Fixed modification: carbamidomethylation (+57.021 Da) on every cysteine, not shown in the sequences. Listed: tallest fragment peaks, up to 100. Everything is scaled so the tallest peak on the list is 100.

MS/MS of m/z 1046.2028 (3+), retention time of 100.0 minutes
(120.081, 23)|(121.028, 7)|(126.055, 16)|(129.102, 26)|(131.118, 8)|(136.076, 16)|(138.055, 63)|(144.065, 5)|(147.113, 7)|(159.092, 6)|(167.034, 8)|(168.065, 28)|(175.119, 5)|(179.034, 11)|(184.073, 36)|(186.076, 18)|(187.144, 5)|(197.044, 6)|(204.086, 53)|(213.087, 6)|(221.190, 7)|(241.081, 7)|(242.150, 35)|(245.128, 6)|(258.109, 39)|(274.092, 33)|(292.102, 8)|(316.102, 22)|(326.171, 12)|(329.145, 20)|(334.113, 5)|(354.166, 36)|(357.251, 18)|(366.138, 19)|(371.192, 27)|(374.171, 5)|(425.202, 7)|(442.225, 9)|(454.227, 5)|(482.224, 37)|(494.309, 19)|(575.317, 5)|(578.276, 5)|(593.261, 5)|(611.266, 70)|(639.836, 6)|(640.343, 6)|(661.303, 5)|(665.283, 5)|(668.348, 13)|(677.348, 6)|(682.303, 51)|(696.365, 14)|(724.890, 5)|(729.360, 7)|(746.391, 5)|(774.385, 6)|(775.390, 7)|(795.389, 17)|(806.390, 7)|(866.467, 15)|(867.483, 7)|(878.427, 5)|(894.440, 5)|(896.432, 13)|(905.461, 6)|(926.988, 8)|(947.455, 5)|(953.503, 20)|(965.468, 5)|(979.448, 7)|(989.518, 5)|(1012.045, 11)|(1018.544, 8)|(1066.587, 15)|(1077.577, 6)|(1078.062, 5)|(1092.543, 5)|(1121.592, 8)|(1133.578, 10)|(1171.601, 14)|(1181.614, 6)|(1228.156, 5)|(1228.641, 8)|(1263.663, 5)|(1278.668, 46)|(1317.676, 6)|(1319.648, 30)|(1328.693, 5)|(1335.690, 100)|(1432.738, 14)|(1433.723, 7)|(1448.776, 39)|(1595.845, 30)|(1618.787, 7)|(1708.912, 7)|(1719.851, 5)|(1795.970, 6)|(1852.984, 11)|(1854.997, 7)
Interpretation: [Gln->pyro-Glu]-QELQEALTSMGLGSLFLGPDLSGISDHPLK, confident
Theoretical neutral mass: 3135.5798 Da
Annotated peaks: 120.081 [imm. F], 129.102 [y1-H2O+], 147.113 [y1+], 213.087 [a2+], 241.081 [b2+], 242.150 [int. LQ], 258.109 [int. QE], 326.171 [a3+], 329.145 [int. QEA], 354.166 [b3+], 357.251 [y3+], 371.192 [int. ELQ], 454.227 [a4+], 482.224 [b4+], 494.309 [y4+], 593.261 [b5-H2O+], 611.266 [b5+], 639.836 [y12++], 640.343 [y12++ iso1], 665.283 [b6-NH3+], 668.348 [y13++], 682.303 [b6+], 696.365 [y6+], 724.890 [y14++], 795.389 [b7+], 866.467 [y8+], 878.427 [b8-H2O+], 896.432 [b8+], 926.988 [y18++], 953.503 [y9+], 965.468 [b9-H2O+], 1012.045 [y20++], 1066.587 [y10+], 1077.577 [y21++], 1171.601 [y23++], 1181.614 [y11+], 1228.156 [y24++], 1263.663 [y25++], 1278.668 [y12+], 1317.676 [y13-H2O+], 1335.690 [y13+], 1448.776 [y14+], 1595.845 [y15+], 1708.912 [y16+], 1795.970 [y17+], 1852.984 [y18+]

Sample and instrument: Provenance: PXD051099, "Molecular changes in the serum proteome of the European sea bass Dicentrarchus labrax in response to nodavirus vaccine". The sample was obtained from Dicentrarchus labrax. Recorded for this sample: material: blood serum. The digesting enzyme was trypsin. Acquired on Orbitrap Exploris 480.